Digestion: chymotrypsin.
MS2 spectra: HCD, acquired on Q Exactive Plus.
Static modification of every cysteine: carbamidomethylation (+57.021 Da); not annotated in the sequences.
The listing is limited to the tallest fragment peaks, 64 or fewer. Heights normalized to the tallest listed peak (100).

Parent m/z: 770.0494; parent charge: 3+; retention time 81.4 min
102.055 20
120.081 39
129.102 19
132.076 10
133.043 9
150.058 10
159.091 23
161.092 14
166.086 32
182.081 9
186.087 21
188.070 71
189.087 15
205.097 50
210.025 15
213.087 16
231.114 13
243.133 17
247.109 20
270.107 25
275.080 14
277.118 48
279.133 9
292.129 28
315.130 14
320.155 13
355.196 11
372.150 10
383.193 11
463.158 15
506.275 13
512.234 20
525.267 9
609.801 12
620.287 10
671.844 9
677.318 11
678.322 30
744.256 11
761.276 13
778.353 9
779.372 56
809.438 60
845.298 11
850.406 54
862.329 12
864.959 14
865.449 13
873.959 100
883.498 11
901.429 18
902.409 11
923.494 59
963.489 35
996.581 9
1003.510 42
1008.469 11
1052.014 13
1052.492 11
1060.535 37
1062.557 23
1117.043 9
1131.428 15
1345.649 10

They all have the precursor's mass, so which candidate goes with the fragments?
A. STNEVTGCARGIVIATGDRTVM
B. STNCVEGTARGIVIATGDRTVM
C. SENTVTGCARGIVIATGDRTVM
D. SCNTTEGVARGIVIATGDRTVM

B

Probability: 0.99
Fragment assignments: 102.055 immonium E, 133.043 immonium C(cam), 150.058 y1, 161.092 a2, 189.087 b2, 231.114 y2-H2O, 275.080 internal-NC, 463.158 b4, 506.275 y4, 678.322 y6, 779.372 y7, 809.438 y16(2+), 850.406 y8, 864.959 y17-H2O(2+), 865.449 y17-NH3(2+), 873.959 y17(2+), 923.494 y18(2+), 963.489 y9, 1003.510 y19(2+), 1052.014 y20-NH3(2+), 1060.535 y20(2+), 1062.557 y10, 1345.649 b13